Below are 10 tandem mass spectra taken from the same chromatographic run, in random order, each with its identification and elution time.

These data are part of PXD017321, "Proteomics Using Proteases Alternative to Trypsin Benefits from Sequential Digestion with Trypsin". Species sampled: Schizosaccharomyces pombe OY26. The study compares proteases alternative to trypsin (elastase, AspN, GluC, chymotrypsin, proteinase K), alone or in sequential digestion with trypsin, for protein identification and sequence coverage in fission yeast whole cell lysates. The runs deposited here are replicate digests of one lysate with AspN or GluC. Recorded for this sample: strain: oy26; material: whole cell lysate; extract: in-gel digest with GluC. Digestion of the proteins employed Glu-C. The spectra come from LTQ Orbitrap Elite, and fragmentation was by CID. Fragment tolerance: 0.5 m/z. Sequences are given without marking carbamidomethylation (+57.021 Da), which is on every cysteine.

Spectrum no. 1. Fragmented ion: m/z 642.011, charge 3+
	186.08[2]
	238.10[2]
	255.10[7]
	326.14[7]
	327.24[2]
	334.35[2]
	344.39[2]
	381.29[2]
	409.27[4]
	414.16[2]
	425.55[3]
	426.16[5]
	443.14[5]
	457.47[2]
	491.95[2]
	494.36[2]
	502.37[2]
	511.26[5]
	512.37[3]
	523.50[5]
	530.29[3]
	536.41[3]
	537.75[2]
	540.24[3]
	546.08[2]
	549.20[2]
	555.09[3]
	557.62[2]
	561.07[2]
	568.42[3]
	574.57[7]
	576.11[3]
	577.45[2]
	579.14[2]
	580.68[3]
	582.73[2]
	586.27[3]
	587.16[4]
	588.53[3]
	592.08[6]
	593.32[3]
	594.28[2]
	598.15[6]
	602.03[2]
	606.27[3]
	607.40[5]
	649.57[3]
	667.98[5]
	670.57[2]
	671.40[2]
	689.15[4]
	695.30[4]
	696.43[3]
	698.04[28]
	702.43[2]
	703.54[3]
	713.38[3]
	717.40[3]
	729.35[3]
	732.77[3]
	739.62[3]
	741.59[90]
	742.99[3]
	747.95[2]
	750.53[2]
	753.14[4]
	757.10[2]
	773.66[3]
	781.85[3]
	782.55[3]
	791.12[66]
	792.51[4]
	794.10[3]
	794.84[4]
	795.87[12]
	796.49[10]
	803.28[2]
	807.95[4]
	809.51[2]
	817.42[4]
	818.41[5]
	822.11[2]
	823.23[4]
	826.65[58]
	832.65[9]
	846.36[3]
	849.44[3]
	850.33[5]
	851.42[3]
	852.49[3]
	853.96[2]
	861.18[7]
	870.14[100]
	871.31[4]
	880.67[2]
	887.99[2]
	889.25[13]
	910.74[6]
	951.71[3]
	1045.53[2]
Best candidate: NASAVSPDHPVVITKFIE
Chance of being right: 99%
Peak identities: y4 (536.41) | y7 (849.44) | y9 (1045.53) | y12++ (698.04) | y13++ (741.59) | y14++ (791.12) | y15++ (826.65) | y16++ (870.14) | b2 (186.08) | b5 (443.14) | b6 (530.29) | b16++ (832.65) | b17++ (889.25)
RT: 85.0 min

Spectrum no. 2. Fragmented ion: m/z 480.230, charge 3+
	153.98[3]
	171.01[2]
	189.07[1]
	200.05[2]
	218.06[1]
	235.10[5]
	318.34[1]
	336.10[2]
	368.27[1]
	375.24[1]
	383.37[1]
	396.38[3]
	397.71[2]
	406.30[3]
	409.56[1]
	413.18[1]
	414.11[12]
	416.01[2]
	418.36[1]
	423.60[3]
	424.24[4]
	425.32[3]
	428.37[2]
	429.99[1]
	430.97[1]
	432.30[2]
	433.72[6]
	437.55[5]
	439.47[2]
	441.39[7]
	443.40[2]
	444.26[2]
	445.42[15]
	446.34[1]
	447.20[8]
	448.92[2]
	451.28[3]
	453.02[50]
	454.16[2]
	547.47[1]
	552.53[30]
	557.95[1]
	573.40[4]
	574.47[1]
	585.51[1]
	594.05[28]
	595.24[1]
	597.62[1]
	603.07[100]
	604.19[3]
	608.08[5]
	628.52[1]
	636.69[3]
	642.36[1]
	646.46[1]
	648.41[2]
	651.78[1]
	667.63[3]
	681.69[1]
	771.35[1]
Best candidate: SM(ox)TYNPRPTRAE
Chance of being right: 99%
Peak identities: y5 (573.40) | y7++ (414.11) | y9++ (552.53) | y10++ (603.07) | b2 (235.10) | b3 (336.10) | b7++ (433.72) | y10-H2O++ (594.05) | y11-H2O+++ (445.42) | y5 isotope (574.47)
RT: 40.3 min

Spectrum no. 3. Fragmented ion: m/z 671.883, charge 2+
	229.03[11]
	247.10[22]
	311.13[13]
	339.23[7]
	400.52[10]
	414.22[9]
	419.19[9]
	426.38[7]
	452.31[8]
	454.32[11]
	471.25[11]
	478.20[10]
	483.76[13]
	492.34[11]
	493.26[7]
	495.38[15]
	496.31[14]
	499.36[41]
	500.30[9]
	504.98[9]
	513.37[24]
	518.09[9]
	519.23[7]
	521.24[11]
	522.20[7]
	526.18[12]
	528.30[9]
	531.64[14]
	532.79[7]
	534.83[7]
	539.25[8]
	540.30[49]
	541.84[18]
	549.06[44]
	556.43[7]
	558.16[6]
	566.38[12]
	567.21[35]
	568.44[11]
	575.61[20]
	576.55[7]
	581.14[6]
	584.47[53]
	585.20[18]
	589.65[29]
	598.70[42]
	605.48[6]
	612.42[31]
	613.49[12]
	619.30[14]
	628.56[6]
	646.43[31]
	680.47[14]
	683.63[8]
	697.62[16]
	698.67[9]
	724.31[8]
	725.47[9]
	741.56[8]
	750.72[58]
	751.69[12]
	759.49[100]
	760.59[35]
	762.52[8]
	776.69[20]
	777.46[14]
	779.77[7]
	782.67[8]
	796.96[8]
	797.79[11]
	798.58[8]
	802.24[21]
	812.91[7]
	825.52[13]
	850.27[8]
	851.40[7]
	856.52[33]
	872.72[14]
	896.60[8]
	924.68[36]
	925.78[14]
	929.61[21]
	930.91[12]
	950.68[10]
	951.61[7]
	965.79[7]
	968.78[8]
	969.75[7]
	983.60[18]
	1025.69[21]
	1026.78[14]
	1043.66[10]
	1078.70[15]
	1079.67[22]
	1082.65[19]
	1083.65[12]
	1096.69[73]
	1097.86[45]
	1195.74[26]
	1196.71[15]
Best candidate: LDANGILKVTAVE
Chance of being right: 99%
Peak identities: y2 (247.10) | y4 (419.19) | y6 (646.43) | y7 (759.49) | y8 (872.72) | y9 (929.61) | y10 (1043.66) | b4 (414.22) | b5 (471.25) | b6 (584.47) | b8 (825.52) | b9 (924.68) | b10 (1025.69) | b11 (1096.69) | b12 (1195.74) | b12++ (598.70) | y7-H2O (741.56) | b5-NH3 (454.32) | b6-H2O (566.38) | b7-NH3 (680.47) | b11-H2O (1078.70) | b11-NH3 (1079.67) | a6 (556.43) | a9 (896.60) | b10++ or y10-H2O++ (513.37) | b11++ or y11-H2O++ (549.06) | y7 isotope (760.59) | b9 isotope (925.78) | b10 isotope (1026.78) | b11 isotope (1097.86) | b12 isotope (1196.71)
RT: 95.1 min

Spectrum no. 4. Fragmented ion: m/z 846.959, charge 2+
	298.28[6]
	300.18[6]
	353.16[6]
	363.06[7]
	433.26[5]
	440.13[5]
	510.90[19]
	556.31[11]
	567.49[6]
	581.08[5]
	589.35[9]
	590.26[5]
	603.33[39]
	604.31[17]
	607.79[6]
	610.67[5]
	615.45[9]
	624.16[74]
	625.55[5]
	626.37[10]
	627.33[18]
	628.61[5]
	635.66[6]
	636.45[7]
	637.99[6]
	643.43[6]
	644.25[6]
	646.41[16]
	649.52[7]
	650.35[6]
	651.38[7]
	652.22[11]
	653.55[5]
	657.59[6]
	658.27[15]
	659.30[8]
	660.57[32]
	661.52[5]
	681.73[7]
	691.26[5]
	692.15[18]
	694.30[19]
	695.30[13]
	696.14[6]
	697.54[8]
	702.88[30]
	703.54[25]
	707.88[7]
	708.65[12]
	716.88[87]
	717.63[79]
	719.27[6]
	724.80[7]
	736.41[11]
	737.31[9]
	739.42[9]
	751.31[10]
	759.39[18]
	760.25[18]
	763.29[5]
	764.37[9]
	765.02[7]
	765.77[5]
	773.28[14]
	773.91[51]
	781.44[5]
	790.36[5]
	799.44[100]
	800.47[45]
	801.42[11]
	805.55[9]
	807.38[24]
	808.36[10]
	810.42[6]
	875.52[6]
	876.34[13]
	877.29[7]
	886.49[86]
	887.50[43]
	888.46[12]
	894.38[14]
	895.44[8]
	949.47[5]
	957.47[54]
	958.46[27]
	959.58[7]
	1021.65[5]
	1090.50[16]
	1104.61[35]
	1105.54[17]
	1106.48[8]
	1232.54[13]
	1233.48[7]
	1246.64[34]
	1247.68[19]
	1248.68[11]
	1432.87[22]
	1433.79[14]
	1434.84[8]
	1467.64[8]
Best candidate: LLAYQFASPVRWIE
Chance of being right: 99%
Peak identities: y4 (603.33) | y6 (799.44) | y7 (886.49) | y8 (957.47) | y9 (1104.61) | y10 (1232.54) | b3 (298.28) | b5 (589.35) | b6 (736.41) | b7 (807.38) | b8 (894.38) | b10 (1090.50) | b11 (1246.64) | b11++ (624.16) | b12 (1432.87) | b12++ (716.88) | b6-NH3 (719.27) | b8-H2O (876.34) | a4 (433.26) | y4 isotope (604.31) | y6 isotope (800.47) | b7 isotope (808.36) | b8-H2O isotope (877.29) | y7 isotope (887.50) | b8 isotope (895.44) | y8 isotope (958.46) | y9 isotope (1105.54) | y10 isotope (1233.48) | b11 isotope (1247.68) | b12 isotope (1433.79)
RT: 114.1 min

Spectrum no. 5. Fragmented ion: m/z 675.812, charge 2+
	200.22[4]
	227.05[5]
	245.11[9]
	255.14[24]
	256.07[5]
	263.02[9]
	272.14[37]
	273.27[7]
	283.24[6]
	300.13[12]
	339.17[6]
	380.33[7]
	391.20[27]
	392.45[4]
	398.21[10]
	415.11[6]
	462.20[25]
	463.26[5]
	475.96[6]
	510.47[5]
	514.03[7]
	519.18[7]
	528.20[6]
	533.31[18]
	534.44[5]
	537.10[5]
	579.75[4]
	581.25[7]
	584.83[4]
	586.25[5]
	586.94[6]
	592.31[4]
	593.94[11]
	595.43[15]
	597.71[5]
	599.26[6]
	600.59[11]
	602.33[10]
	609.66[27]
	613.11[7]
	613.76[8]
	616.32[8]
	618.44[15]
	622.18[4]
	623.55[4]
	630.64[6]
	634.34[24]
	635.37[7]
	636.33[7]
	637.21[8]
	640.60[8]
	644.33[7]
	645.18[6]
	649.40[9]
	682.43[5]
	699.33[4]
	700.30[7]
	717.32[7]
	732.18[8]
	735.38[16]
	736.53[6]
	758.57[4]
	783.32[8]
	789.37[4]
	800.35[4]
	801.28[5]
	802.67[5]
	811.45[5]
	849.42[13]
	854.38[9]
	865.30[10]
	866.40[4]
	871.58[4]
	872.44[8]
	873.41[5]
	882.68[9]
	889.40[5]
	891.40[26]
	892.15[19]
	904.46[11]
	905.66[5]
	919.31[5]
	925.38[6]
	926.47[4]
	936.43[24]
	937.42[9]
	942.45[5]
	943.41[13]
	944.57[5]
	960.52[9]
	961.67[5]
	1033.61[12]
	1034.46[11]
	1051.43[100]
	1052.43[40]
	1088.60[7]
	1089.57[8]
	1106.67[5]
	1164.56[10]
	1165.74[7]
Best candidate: WLDSNTTAAKDE
Chance of being right: 99%
Peak identities: y2 (263.02) | y3 (391.20) | y4 (462.20) | y5 (533.31) | y6 (634.34) | y7 (735.38) | y8 (849.42) | y9 (936.43) | y10 (1051.43) | y11 (1164.56) | b2 (300.13) | b5 (616.32) | b8 (889.40) | b9 (960.52) | b10 (1088.60) | b11++ (602.33) | y2-H2O (245.11) | b3-NH3 (398.21) | b5-NH3 (599.26) | b6-H2O (699.33) | b6-NH3 (700.30) | b7-H2O (800.35) | b7-NH3 (801.28) | b8-NH3 (872.44) | b9-H2O (942.45) | b9-NH3 (943.41) | a2 (272.14) | y4 isotope (463.26) | y5 isotope (534.44) | y6 isotope (635.37) | y7 isotope (736.53) | b8-NH3 isotope (873.41) | y9 isotope (937.42) | b9-NH3 isotope (944.57) | b9 isotope (961.67) | y10 isotope (1052.43) | y11 isotope (1165.74)
RT: 59.2 min

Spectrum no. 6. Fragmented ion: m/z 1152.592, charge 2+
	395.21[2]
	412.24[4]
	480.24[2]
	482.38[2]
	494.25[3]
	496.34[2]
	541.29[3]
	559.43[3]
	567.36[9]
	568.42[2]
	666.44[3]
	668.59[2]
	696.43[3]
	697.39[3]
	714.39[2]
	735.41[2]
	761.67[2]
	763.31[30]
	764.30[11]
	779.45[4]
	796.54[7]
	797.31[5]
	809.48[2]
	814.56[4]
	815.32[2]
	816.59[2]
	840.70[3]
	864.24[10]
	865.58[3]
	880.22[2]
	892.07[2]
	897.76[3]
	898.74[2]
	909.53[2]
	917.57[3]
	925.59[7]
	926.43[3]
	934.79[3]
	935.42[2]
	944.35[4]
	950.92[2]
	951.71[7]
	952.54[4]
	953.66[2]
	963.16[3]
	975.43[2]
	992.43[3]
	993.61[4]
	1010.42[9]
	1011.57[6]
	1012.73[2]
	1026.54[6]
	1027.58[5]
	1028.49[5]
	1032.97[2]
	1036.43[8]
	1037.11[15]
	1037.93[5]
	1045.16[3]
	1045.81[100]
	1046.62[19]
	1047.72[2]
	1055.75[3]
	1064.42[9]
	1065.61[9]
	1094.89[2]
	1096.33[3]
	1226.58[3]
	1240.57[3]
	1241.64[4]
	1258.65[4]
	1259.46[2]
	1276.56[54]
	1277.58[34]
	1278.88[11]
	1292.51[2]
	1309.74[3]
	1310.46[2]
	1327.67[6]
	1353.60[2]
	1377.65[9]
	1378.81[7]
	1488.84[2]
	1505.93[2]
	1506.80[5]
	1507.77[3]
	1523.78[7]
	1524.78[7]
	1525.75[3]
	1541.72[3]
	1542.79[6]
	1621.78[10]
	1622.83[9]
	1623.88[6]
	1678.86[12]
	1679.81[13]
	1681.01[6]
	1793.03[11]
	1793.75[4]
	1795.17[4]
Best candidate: LTPSLNGPFTPDLSTPVSKFGE
Chance of being right: 99%
Peak identities: y4 (480.24) | y5 (567.36) | y7 (763.31) | y8 (864.24) | y10 (1064.42) | y12 (1276.56) | y13 (1377.65) | y15 (1621.78) | y16 (1678.86) | y17 (1793.03) | y20++ (1045.81) | b12 (1240.57) | b13 (1353.60) | b15 (1541.72) | y12-H2O (1258.65) | y14-H2O (1506.80) | b5-H2O (494.25) | b9-H2O (909.53) | b10-H2O (1010.42) | b15-H2O (1523.78) | y5 isotope (568.42) | y7 isotope (764.30) | y12-H2O isotope (1259.46) | y12 isotope (1277.58) | y13 isotope (1378.81) | y15 isotope (1622.83) | y16 isotope (1679.81)
RT: 111.2 min

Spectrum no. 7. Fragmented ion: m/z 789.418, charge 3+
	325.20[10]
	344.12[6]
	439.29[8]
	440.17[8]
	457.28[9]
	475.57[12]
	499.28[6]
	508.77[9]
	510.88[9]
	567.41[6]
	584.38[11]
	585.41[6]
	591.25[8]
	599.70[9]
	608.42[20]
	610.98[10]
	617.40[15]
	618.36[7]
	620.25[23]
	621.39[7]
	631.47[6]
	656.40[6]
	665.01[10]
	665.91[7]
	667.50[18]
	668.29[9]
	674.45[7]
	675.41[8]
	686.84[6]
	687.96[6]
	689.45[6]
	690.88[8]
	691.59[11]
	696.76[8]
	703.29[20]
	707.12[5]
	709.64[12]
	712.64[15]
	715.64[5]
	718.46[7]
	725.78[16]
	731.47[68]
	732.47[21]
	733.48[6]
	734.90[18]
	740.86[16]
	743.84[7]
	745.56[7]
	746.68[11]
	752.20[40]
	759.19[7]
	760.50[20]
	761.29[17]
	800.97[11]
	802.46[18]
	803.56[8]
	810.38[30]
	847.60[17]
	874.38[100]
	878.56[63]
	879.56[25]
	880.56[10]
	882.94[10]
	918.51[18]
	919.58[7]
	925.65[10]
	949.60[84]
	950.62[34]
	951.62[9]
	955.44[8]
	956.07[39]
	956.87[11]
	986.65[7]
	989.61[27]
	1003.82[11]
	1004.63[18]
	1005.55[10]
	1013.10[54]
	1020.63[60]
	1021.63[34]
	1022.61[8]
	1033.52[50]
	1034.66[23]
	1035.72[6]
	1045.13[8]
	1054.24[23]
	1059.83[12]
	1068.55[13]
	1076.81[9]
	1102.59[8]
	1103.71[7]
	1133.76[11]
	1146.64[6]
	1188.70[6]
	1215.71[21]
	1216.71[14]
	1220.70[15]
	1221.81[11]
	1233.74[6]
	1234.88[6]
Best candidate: (ac)-ATQNYKVADISLAAFGRKELE
Chance of being right: 99%
Peak identities: y5 (674.45) | y6 (731.47) | y7 (878.56) | y8 (949.60) | y9 (1020.63) | y9++ (510.88) | y10 (1133.76) | y10++ (567.41) | y11 (1220.70) | y11++ (610.98) | y12++ (667.50) | y14++ (760.50) | y15++ (810.38) | y16++ (874.38) | y19++ (1076.81) | b4 (457.28) | b5 (620.25) | b8 (918.51) | b9 (1033.52) | b10 (1146.64) | b11 (1233.74) | b13++ (709.64) | y5-H2O (656.40) | b3-H2O (325.20) | b4-H2O (439.29) | b11-H2O (1215.71) | b11-H2O++ (608.42) | b12-H2O++ (665.01) | b11++ or b17+++ (617.40) | y20+++ or y14-NH3++ (752.20) | b5 isotope (621.39) | y6 isotope (732.47) | y7 isotope (879.56) | b8 isotope (919.58) | y8 isotope (950.62) | y9 isotope (1021.63) | b9 isotope (1034.66) | b11-H2O isotope (1216.71) | y11 isotope (1221.81)
RT: 97.3 min

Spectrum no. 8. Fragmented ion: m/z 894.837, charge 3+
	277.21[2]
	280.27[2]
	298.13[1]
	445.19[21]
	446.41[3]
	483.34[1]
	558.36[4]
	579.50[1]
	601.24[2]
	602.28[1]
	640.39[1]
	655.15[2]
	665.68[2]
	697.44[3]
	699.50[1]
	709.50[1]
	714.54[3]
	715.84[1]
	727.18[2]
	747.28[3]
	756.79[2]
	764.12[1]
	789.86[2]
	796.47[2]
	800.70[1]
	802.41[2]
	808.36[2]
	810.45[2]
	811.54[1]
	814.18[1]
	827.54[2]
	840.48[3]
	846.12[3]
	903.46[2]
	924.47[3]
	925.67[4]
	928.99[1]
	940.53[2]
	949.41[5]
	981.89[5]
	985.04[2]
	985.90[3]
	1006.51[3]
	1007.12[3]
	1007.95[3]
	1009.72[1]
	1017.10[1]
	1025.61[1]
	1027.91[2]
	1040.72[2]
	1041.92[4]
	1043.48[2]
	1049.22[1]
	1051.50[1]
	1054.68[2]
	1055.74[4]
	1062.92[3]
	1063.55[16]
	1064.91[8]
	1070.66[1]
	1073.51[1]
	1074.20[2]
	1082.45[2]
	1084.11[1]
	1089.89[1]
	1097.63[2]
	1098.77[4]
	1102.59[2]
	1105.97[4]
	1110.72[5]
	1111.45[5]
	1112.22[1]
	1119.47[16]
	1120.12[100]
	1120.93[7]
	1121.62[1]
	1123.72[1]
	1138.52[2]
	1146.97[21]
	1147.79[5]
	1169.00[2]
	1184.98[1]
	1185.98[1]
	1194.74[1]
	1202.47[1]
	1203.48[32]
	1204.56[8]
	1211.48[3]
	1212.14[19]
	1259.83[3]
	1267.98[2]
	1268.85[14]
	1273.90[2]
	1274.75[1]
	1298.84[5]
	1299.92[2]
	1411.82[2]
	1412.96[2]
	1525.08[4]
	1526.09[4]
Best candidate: FENPLILLSEKKVSAVQDILPSLE
Chance of being right: 99%
Peak identities: y4 (445.19) | y5 (558.36) | y19++ (1041.92) | y21++ (1146.97) | y22++ (1203.48) | b6 (714.54) | b7 (827.54) | b8 (940.53) | b18++ (1006.51) | b19++ (1063.55) | b20++ (1120.12) | b22++ (1212.14) | b6-NH3 (697.44) | b7-NH3 (810.45) | b20-H2O++ (1110.72) | b7-NH3 isotope (811.54)
RT: 126.1 min

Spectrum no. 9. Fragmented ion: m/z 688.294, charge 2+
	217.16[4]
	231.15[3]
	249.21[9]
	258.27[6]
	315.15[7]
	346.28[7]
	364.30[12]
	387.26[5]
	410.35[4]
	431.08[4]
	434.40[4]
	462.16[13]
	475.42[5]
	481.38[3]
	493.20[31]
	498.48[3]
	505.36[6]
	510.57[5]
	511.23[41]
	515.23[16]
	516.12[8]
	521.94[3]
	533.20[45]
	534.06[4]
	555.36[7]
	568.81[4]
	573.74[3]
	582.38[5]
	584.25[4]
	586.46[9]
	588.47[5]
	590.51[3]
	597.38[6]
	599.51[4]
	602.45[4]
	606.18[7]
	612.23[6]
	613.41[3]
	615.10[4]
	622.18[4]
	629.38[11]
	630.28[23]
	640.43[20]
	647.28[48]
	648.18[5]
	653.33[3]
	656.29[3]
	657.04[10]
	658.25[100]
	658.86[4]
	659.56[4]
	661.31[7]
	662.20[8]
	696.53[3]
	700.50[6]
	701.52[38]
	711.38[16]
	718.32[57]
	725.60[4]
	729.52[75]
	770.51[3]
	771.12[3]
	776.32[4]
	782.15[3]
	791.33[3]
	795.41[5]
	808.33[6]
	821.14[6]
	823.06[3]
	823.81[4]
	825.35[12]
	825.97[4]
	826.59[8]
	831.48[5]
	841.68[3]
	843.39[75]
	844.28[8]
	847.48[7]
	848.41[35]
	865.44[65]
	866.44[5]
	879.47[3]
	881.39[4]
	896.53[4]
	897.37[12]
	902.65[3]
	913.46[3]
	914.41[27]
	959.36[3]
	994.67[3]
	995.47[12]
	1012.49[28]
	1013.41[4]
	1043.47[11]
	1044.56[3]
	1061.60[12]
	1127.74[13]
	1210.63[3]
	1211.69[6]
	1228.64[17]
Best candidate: GEQFANAFFDTE
Chance of being right: 99%
Peak identities: y2 (249.21) | y3 (364.30) | y4 (511.23) | y5 (658.25) | y6 (729.52) | y7 (843.39) | y8 (914.41) | y9 (1061.60) | b3 (315.15) | b4 (462.16) | b5 (533.20) | b6 (647.28) | b7 (718.32) | b8 (865.44) | b9 (1012.49) | b10 (1127.74) | b11 (1228.64) | y2-H2O (231.15) | y4-H2O (493.20) | y5-H2O (640.43) | y6-H2O (711.38) | y7-H2O (825.35) | y8-NH3 (897.37) | y9-H2O (1043.47) | b5-H2O (515.23) | b6-H2O (629.38) | b6-NH3 (630.28) | b8-H2O (847.48) | b8-NH3 (848.41) | b9-NH3 (995.47) | b11-H2O (1210.63) | a5 (505.36) | b5 isotope (534.06) | b6 isotope (648.18) | y7 isotope (844.28) | b8 isotope (866.44) | b9 isotope (1013.41)
RT: 110.0 min

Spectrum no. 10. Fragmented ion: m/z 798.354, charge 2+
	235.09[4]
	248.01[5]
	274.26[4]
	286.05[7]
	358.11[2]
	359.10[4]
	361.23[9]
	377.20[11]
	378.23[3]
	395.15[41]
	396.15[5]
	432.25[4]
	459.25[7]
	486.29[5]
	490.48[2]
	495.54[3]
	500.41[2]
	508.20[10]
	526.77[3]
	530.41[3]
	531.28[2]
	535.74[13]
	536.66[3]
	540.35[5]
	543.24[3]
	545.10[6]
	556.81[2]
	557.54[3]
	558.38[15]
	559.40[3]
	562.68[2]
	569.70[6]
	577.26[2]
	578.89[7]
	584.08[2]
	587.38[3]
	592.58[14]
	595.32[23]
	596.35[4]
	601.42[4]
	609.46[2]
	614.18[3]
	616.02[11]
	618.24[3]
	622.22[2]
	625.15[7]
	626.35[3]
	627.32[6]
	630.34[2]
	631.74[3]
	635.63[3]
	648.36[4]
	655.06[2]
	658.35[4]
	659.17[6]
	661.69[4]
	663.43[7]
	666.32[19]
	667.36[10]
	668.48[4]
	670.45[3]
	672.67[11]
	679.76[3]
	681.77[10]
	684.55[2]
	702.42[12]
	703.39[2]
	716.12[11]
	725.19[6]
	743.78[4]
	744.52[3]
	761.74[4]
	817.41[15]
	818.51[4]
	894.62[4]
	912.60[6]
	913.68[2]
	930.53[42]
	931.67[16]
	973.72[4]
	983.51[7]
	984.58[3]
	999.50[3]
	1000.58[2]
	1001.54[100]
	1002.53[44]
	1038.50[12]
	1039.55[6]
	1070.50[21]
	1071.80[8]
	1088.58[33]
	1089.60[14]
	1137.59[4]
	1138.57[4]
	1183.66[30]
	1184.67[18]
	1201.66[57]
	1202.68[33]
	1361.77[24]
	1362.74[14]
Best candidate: THGYVGSDLASLCSE
Chance of being right: 99%
Peak identities: y2 (235.09) | y3 (395.15) | y4 (508.20) | y5 (595.32) | y6 (666.32) | y10 (1038.50) | y11 (1137.59) | b4 (459.25) | b5 (558.38) | b7 (702.42) | b8 (817.41) | b9 (930.53) | b10 (1001.54) | b11 (1088.58) | b12 (1201.66) | b13 (1361.77) | y3-H2O (377.20) | y5-H2O (577.26) | y6-H2O (648.36) | b5-H2O (540.35) | b10-H2O (983.51) | b11-H2O (1070.50) | b12-H2O (1183.66) | a5 (530.41) | a6 (587.38) | y3-H2O isotope (378.23) | y3 isotope (396.15) | b5 isotope (559.40) | y5 isotope (596.35) | y6 isotope (667.36) | b7 isotope (703.39) | b8 isotope (818.51) | b9 isotope (931.67) | b10-H2O isotope (984.58) | b10 isotope (1002.53) | y10 isotope (1039.55) | b11 isotope (1089.60) | b12-H2O isotope (1184.67) | b12 isotope (1202.68) | b13 isotope (1362.74)
RT: 78.9 min